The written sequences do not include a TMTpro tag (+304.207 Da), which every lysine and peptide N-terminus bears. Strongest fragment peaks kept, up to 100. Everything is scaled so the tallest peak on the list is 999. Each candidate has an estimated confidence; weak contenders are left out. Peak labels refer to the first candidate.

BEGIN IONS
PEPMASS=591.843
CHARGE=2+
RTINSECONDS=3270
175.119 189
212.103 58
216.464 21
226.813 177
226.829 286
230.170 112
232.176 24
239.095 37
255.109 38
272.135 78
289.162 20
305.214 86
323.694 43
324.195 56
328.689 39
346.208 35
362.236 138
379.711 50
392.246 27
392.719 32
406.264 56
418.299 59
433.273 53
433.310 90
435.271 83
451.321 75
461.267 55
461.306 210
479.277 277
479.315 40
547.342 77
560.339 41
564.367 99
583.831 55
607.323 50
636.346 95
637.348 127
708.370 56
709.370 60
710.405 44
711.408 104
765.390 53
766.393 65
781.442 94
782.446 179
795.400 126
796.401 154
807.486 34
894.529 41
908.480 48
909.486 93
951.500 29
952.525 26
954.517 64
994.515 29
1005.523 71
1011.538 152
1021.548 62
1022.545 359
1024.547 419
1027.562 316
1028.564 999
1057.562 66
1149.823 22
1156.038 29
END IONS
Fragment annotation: 175.119: y1 +R | 289.162: y2 +N | 636.346: y5 +YAI | 765.390: y6 +E | 418.299: b1 +I | 547.342: b2 +E | 710.405: b3 +Y | 781.442: b4 +A | 894.529: b5 +I | 272.135: y2-NH3 | 305.214: intact tag
Rank 1: IEYAINR [90%]
Modifications: only the fixed ones
Molecular formula: C47[13C]7H88N12[15N]2O15
Calculated mass: 1181.6729 Da
Matched intensity: 12%
Bond coverage: 6 of 6
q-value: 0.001
Observed mass: 1181.671 Da
Order taken from the database: none

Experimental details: Digested with trypsin. MS used: Orbitrap Fusion Lumos.